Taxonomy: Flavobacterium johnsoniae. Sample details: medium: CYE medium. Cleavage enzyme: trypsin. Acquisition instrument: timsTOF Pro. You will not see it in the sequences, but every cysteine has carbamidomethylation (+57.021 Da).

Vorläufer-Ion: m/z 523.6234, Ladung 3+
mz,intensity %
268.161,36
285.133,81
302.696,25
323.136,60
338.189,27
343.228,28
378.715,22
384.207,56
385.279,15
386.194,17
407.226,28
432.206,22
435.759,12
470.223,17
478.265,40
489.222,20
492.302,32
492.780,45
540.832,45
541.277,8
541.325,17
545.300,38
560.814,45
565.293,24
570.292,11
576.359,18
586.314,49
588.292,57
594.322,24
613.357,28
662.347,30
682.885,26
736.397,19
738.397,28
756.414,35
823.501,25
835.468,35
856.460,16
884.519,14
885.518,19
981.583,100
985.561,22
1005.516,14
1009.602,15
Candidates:
1. GFFHVPKAVNEPVK (99%)
Elemental formula: C75H113N19O18 | Precursor error: -1.7 ppm | Precursor neutral mass: 1567.848 Da | Residues the ladder does not order: G1-F2, F3-H4, A8-V9, N10-E11, V13-K14
Ions assigned:
ion	m/z
y3	343.228
y5	586.314
y7	756.414
y7^2	378.715
y8	884.519
y9	981.583
y10^2	540.832
y12^2	682.885
b4	489.222
b5	588.292
b7^2	407.226
b12^2	662.347
b5-H2O	570.292